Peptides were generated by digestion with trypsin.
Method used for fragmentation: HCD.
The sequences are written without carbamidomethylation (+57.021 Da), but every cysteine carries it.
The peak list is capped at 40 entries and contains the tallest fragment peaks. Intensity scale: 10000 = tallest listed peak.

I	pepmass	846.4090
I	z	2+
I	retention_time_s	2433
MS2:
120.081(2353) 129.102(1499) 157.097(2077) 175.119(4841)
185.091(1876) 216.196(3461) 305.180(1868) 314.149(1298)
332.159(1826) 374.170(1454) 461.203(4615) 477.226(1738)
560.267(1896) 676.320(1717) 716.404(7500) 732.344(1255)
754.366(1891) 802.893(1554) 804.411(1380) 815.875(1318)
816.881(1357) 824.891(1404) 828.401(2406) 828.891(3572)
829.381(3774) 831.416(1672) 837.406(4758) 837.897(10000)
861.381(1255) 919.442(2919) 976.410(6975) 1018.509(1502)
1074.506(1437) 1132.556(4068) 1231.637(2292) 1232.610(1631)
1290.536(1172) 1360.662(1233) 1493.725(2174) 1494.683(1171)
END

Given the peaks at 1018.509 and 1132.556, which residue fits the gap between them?
They sit 114.047 apart, and that matches asparagine (N) (residue mass 114.043).

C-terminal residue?
Lysine (K).

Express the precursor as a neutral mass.
Taking the proton mass 1.00728 off the m/z and then multiplying by 2 gives 1690.803 Da.

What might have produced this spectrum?
SPFEVNVDKAQGDASK - 90%

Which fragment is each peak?
Imm-F (120.081) | y1-H2O (129.102) | a2 (157.097) | b2 (185.091) | y3 (305.180) | b3-H2O (314.149) | b3 (332.159) | int(PFE) (374.170) | b4 (461.203) | y5 (477.226) | b5 (560.267) | y7 (676.320) | y14++ (754.366) | y15++ (802.893) | y8 (804.411) | prec-H2O++ (837.406) | prec-NH3++ (837.897) | y9 (919.442) | y10 (1018.509) | y11 (1132.556) | y13 (1360.662)

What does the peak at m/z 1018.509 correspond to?
mz=1018.509; ion=y10; description=the last 10 residues (VDKAQGDASK), charge 1+

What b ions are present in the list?
b2, b3, b4 and b5.

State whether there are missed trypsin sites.
Missed sites: 1, after K9.

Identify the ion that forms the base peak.
m/z 837.897 is due to prec-NH3++, that is, the whole peptide after loss of ammonia.